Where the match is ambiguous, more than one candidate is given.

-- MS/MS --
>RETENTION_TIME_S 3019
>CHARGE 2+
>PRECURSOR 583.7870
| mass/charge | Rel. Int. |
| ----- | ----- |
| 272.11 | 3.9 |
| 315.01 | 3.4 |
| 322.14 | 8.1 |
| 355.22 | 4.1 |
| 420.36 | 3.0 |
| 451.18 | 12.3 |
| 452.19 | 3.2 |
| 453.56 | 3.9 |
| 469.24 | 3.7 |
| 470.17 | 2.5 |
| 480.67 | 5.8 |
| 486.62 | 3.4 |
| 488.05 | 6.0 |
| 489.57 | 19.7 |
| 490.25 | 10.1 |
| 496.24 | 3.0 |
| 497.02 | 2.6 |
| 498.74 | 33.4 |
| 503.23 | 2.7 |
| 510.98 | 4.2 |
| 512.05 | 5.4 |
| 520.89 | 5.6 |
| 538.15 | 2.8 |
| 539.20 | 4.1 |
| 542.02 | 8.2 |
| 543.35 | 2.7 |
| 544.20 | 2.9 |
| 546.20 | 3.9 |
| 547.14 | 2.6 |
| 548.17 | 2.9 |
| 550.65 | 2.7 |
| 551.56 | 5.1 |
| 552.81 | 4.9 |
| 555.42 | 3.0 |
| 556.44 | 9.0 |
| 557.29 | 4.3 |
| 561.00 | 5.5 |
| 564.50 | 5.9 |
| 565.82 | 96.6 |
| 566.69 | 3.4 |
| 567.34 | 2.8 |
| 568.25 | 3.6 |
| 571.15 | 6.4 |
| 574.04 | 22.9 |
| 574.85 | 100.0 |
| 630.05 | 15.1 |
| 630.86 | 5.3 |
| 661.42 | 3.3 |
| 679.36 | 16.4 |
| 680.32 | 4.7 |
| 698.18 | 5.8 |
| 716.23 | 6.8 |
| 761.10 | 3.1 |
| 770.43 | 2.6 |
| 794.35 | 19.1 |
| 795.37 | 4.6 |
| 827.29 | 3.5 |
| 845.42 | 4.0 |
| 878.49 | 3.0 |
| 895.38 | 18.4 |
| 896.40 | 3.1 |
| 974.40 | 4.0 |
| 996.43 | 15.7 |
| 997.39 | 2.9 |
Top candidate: GLTTDDIEFR (0.99)
Modifications: none; Elemental formula: C50H79N13O19; Calculated monoisotopic mass: 1165.5615 Da; Mass error: -1.8 ppm; Share of listed intensity explained: 45%; Bond coverage: 6 of 9; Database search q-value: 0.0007; Precursor neutral mass: 1165.559 Da
Annotation: 272.11 [b3]; 322.14 [y2]; 355.22 [b4-H2O]; 451.18 [y3]; 452.19 [y3+i]; 498.74 [y8^2]; 574.85 [precursor-H2O^2]; 679.36 [y5]; 680.32 [y5+i]; 716.23 [b7]; 794.35 [y6]; 795.37 [y6+i]; 827.29 [b8-H2O]; 845.42 [b8]; 895.38 [y7]; 896.40 [y7+i]; 974.40 [b9-H2O]; 996.43 [y8]; 997.39 [y8+i]

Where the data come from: Peptides were generated by digestion with trypsin. Fragment spectra were generated by CID and measured on LTQ Orbitrap Velos. MS2 resolution: low (0.5 m/z tolerance).